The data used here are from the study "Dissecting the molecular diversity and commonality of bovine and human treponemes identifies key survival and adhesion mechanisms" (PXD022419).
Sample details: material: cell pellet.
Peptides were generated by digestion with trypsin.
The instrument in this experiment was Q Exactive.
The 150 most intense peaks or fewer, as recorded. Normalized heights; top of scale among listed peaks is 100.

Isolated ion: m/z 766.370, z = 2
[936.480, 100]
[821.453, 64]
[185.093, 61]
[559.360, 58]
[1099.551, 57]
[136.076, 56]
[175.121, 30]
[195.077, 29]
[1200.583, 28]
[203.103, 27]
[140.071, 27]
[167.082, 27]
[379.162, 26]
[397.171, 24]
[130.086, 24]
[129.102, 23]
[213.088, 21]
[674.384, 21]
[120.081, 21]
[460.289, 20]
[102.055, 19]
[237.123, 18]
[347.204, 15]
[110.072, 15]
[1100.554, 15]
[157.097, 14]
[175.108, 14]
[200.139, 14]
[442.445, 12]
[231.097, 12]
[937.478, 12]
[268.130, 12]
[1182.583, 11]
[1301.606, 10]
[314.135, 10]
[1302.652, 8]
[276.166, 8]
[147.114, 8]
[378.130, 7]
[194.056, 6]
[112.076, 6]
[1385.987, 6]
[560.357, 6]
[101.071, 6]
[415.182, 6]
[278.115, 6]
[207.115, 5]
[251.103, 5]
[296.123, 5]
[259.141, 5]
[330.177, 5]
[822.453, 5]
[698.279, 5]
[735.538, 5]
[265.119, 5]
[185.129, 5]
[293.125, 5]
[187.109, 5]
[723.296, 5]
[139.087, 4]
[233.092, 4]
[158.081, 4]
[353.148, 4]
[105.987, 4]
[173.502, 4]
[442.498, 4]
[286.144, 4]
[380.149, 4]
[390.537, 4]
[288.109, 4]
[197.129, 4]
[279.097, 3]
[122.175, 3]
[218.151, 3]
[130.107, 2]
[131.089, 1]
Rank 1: ETTTYDFDVLATR (0.99)
Mods: none; Chemical formula: C67H102N16O25; Calculated monoisotopic mass: 1530.7202 Da; Matched intensity: 59%; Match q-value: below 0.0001; Observed mass: 1530.725 Da; Stretches of unproven order: E1-T2
Fragment matches: a1 at 102.06 | imm. F at 120.08 | imm. Y at 136.08 | y1 at 175.12 | internal LA at 185.13 | a2 at 203.10 | b2-H2O at 213.09 | b2 at 231.10 | internal TY-CO at 237.12 | internal YD-CO at 251.10 | y2-NH3 at 259.14 | internal TY at 265.12 | y2 at 276.17 | internal YD at 279.10 | b3-H2O at 314.14 | y3-NH3 at 330.18 | y3 at 347.20 | internal DFD at 378.13 | internal TYD at 380.15 | b4-H2O at 415.18 | y4 at 460.29 | y5 at 559.36 | y6 at 674.38 | y7 at 821.45 | y7 isotope at 822.45 | y8 at 936.48 | y8 isotope at 937.48 | y9 at 1099.55 | y9 isotope at 1100.55 | y10-H2O at 1182.58 | y10 at 1200.58